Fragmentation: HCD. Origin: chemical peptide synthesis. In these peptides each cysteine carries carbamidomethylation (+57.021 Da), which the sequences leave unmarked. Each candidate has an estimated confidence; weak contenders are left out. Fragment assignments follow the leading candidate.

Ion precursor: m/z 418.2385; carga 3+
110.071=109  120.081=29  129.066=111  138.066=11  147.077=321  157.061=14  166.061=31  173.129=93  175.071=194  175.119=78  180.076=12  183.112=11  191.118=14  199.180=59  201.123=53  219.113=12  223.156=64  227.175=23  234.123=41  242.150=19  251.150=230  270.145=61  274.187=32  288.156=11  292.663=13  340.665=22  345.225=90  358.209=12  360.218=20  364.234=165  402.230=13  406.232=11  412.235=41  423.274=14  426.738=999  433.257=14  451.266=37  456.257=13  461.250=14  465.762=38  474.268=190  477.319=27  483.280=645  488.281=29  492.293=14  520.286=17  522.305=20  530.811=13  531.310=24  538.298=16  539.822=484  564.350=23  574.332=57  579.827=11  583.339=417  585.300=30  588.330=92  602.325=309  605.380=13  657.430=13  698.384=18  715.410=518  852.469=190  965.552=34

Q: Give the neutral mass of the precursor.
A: Evaluating 3 × (m/z − 1.00728) gives 1251.694 Da.

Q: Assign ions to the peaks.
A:
175.119,y1 +R
274.187,y2 +V
345.225,y3 +A
474.268,y4 +E
602.325,y5 +Q
715.410,y6 +L
358.209,y6++
852.469,y7 +H
426.738,y7++
965.552,y8 +L
483.280,y8++
539.822,y9++ +I
360.218,y9+++
583.339,y10++ +S
175.071,b2 +SS
288.156,b3 +I
538.298,b5 +LH
456.257,y4-H2O
585.300,y5-NH3
292.663,y5-H2O++
698.384,y6-NH3
530.811,y9-H2O++
531.310,y9-NH3++
574.332,y10-H2O++
157.061,b2-H2O
270.145,b3-H2O
520.286,b5-H2O
147.077,a2
412.235,precursor-H2O+++
173.129,internal-SI-CO
183.112,internal-SI-H2O
199.180,internal-IL-CO
201.123,internal-SI
223.156,internal-LH-CO
227.175,internal-IL
242.150,internal-LQ
251.150,internal-LH
364.234,internal-ILH
451.266,internal-SILH
477.319,internal-ILHL
492.293,internal-LHLQ
110.071,imm. H

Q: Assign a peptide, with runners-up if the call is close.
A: SSILHLQEAVR
Confidence in the match: 99%